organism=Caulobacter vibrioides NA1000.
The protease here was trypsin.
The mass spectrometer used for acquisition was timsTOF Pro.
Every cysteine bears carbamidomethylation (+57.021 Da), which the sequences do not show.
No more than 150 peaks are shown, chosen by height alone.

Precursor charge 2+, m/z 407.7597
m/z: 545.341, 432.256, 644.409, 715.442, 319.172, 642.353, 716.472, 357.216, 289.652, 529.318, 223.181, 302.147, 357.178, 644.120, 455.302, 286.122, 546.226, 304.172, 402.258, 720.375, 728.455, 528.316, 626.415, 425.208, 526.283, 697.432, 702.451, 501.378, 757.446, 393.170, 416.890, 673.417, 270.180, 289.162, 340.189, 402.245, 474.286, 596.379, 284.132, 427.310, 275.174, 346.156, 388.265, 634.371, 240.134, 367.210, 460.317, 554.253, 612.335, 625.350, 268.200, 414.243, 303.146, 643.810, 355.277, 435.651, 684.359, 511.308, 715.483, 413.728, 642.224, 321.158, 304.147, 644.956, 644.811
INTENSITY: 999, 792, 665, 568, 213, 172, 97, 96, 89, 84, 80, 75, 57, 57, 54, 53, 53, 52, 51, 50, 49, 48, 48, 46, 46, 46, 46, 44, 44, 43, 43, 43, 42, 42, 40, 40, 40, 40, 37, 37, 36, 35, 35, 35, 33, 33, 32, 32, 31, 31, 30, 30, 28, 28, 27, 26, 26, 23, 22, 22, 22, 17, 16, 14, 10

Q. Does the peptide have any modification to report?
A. Modifications to report: none.

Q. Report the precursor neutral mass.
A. (m/z − 1.00728) × 2 = 813.505 Da.

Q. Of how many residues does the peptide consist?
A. 8 residues.

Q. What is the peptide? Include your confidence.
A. VAVLISGR, 99%

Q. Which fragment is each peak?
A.
270.180: b3+
302.147: y3-NH3+
319.172: y3+
414.243: y4-H2O+
432.256: y4+
528.316: y5-NH3+
545.341: y5+
644.409: y6+
697.432: y7-H2O+
715.442: y7+

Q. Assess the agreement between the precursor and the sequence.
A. The error is -2.9 ppm, given a calculated m/z of 407.7609.

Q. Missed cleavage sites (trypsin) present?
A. Zero missed sites.

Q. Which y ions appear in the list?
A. y3, y4, y5, y6 and y7.